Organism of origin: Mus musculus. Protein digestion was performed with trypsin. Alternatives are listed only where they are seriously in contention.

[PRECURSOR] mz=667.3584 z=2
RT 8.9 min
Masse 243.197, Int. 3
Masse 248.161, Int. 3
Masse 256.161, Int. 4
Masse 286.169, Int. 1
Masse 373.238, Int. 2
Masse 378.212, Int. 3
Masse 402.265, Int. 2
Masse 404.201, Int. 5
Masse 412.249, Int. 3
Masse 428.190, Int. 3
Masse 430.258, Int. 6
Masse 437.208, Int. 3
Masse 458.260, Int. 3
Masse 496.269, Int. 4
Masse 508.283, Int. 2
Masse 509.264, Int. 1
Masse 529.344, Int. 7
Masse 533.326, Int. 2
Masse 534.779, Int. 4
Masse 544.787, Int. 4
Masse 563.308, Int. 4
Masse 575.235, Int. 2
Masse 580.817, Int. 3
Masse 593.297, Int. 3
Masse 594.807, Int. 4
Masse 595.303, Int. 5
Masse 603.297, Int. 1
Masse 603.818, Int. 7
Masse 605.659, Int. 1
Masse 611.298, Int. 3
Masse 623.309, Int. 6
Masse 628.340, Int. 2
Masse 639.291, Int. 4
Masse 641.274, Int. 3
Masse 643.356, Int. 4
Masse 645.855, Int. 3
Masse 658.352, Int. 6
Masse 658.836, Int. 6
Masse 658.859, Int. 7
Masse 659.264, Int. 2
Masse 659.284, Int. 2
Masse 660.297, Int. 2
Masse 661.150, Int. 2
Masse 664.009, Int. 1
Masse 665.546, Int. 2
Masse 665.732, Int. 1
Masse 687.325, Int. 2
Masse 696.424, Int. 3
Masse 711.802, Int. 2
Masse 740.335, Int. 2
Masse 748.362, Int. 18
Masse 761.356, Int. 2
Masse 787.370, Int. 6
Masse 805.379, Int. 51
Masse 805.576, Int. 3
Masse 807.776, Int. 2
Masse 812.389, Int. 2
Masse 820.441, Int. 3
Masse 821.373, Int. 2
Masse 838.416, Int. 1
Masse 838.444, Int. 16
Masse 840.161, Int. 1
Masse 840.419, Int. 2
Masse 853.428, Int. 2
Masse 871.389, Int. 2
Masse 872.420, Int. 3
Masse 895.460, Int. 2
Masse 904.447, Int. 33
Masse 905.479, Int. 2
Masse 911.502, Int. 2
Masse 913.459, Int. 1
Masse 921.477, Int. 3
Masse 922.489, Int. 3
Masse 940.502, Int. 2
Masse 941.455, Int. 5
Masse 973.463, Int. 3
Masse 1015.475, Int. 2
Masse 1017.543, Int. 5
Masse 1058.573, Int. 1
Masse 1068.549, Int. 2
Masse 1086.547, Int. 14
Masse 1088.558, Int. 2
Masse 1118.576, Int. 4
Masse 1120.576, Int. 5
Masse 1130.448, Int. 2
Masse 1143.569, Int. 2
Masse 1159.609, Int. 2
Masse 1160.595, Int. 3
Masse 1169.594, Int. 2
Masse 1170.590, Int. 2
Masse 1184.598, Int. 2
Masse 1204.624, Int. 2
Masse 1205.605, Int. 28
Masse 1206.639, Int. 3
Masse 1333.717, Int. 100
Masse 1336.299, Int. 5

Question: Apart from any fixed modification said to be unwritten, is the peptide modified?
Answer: Modifications to report: none.

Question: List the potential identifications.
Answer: KSTLVGHDTFTK 99%

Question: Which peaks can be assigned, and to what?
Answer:
  248.16 y2
  402.27 a4
  412.25 b4-H2O
  430.26 b4
  496.27 y4
  509.26 y9 2+
  529.34 b5
  534.78 b10-H2O 2+
  593.30 y5-H2O
  594.81 y11-NH3 2+
  595.30 y11-NH3 2+ isotope
  603.30 y11 2+
  611.30 y5
  658.35 parent-H2O 2+
  658.84 parent-NH3 2+
  658.86 parent-H2O 2+ isotope
  748.36 y6
  787.37 y7-H2O
  805.38 y7
  820.44 b8-H2O
  838.44 b8
  904.45 y8
  921.48 b9-H2O
  1017.54 y9
  1068.55 b10-H2O
  1086.55 b10
  1118.58 y10
  1169.59 b11-H2O
  1170.59 b11-NH3
  1205.61 y11

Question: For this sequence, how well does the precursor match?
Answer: From the calculated m/z, 667.3592, an error of -1.1 ppm follows.

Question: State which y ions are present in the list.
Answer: y2, y4, y5, y6, y7, y8, y9, y10 and y11.

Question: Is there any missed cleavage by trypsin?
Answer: 1 altogether: after K1.